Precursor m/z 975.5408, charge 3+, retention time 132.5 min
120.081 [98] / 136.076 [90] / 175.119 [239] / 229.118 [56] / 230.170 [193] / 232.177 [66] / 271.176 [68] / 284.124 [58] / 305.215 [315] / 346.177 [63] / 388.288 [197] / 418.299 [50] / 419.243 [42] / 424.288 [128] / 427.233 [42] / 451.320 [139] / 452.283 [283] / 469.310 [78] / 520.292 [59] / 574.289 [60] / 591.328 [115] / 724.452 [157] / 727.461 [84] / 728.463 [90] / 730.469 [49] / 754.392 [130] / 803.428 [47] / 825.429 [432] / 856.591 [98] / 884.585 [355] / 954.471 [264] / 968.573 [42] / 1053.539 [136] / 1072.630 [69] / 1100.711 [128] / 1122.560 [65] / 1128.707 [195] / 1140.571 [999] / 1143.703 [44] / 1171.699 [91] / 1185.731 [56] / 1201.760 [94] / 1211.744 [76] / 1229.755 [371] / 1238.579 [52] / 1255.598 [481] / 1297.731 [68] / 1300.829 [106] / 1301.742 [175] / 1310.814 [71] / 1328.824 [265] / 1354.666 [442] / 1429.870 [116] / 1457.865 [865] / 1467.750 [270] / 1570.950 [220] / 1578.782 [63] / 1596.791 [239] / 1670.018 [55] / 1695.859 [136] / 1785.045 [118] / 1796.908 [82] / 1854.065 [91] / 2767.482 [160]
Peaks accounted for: {"120.081": "imm(F)", "136.076": "imm(Y)", "175.119": "y1+", "229.118": "VE internal", "271.176": "y2-NH3+", "305.215": "whole tag", "346.177": "PFT internal", "419.243": "y3+", "424.288": "a1+", "452.283": "b1+", "520.292": "y4+", "574.289": "PFTVE internal", "591.328": "y5+", "754.392": "y6+", "825.429": "y7+", "856.591": "a2+", "884.585": "b2+", "954.471": "y8+", "1053.539": "y9+", "1100.711": "a4+", "1122.560": "y10-H2O+", "1128.707": "b4+", "1140.571": "y10+", "1201.760": "a5+", "1211.744": "b5-H2O+", "1229.755": "b5+", "1238.579": "y11-NH3+", "1255.598": "y11+", "1300.829": "a6+", "1310.814": "b6-H2O+", "1328.824": "b6+", "1354.666": "y12+", "1429.870": "a7+", "1457.865": "b7+", "1467.750": "y13+", "1570.950": "b8+", "1578.782": "y14-H2O+", "1596.791": "y14+", "1670.018": "b9+", "1695.859": "y15+", "1785.045": "b10+", "1796.908": "y16+", "1854.065": "b11-H2O+"}
Peptide candidates:
* [TMTpro]-FK[TMTpro]PFTVEIVDSVEAYATMLR (0.99)
Modified residues: a TMTpro tag on the N-terminus and a TMTpro tag on K2
Error: -0.3 ppm
Backbone bonds with an ion: 17 of 19
Source protein: Phosphoglucomutase-1 (Pgm1, Q9D0F9)
Protein's organism: Mus musculus
Measured neutral mass: 2923.601 Da
Residues whose order the peaks leave open: P3-F4, M18-L19

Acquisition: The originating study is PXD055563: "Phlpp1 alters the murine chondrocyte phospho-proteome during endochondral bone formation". Source organism: Mus musculus. Sample conditions: material: chondrocytes; extract: total protein (unenriched); fraction: 07. Protease: trypsin. Spectra were acquired on Orbitrap Fusion Lumos.